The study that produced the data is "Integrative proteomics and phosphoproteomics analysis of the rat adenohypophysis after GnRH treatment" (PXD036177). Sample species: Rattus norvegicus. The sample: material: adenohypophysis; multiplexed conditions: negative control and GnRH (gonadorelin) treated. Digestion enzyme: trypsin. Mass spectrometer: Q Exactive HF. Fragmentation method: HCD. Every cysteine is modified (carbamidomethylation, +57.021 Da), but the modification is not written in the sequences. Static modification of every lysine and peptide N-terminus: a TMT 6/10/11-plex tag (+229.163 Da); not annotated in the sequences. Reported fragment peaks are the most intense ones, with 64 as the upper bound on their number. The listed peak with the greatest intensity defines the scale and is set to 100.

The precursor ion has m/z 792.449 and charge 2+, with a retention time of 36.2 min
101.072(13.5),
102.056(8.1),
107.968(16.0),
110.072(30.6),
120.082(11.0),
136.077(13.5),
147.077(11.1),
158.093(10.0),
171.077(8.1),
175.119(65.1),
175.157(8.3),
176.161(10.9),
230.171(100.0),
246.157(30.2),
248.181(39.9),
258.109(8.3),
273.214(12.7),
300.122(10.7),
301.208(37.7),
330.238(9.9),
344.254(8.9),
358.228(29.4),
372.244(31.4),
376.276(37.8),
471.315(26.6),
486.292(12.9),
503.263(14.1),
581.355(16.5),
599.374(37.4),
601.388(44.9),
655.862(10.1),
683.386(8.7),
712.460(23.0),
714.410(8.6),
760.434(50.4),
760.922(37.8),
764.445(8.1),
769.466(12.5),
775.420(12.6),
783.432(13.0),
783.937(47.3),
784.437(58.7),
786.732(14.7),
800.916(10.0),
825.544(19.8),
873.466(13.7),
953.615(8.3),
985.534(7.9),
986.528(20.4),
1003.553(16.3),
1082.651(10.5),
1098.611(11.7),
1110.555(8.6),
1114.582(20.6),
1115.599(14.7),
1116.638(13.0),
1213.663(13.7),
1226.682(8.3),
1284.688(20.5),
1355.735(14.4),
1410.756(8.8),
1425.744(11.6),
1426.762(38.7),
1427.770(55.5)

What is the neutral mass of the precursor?
M = (m/z − 1.00728) × 2 = 1582.883 Da.

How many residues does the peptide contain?
Its length is 11 residues.

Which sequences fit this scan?
QQLFQELHGVR [0.99]

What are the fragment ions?
imm. Q at 101.072; imm. E at 102.056; imm. H at 110.072; imm. F at 120.082; y1-17 at 158.093; y1 at 175.119; tag ion at 230.171; a1 at 330.238; b1 at 358.228; b2 at 486.292; y5 at 581.355; b3 at 599.374; b9(2+) at 655.862; precursor-18(2+) at 783.432; precursor-17(2+) at 783.937; precursor-17(2+) isotope at 784.437; y8 at 985.534; b6-17 at 986.528; b6 at 1003.553; y9 at 1098.611; b7 at 1116.638; y10 at 1226.682

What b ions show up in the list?
b1, b2, b3, b6, b7 and b9.

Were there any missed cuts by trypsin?
Missed cleavages: none.